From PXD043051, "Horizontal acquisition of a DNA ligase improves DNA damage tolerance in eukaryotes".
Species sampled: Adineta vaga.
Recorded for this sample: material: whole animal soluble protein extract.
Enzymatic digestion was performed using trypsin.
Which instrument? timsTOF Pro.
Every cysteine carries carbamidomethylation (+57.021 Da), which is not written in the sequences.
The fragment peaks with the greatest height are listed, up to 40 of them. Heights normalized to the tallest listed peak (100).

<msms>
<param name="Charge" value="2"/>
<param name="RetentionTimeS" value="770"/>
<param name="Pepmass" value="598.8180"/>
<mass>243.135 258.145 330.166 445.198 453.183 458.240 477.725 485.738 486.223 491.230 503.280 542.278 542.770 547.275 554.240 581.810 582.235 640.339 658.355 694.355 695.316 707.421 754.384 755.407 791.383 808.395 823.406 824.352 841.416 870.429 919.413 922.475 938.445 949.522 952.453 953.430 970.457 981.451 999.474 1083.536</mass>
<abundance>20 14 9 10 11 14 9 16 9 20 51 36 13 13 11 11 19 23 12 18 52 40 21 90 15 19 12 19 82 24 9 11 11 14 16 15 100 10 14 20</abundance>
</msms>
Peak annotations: y4+ at 503.280, y5+ +H at 640.339, y6+ +N at 754.384, y7+ +S at 841.416, y8+ +E at 970.457, y8++ at 485.738, y9+ +L at 1083.536, y9++ at 542.278, b6+ at 694.355, b7+ +N at 808.395, y2-H2O+ at 258.145, y7-H2O+ at 823.406, y8-H2O+ at 952.453, y8-NH3+ at 953.430, b7-NH3+ at 791.383, internal-LE at 243.135, internal-LES at 330.166, internal-SNHN at 453.183
Peptide matches:
1) LLESNHNLEK, probability 0.99
Mods: none
Cleavages seen: 7 of 9
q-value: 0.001
Residues whose order the peaks leave open: L8-K10